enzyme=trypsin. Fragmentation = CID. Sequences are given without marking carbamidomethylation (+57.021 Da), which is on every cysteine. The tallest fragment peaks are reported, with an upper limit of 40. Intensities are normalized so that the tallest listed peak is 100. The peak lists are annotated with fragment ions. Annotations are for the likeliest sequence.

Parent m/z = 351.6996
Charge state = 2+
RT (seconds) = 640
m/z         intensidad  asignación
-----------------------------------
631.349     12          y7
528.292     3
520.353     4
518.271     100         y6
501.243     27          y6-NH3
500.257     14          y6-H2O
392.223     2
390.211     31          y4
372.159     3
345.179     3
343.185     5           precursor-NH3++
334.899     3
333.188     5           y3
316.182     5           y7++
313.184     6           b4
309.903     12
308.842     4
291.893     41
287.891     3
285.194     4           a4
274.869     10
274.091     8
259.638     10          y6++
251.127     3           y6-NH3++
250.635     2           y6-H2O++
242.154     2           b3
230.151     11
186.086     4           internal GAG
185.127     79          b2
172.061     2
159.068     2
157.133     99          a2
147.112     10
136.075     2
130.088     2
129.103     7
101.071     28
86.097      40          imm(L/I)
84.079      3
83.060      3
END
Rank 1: ALGAGSAR (confidence 0.55); else ALQGSAR (confidence 0.05)
Observed mass: 701.385 Da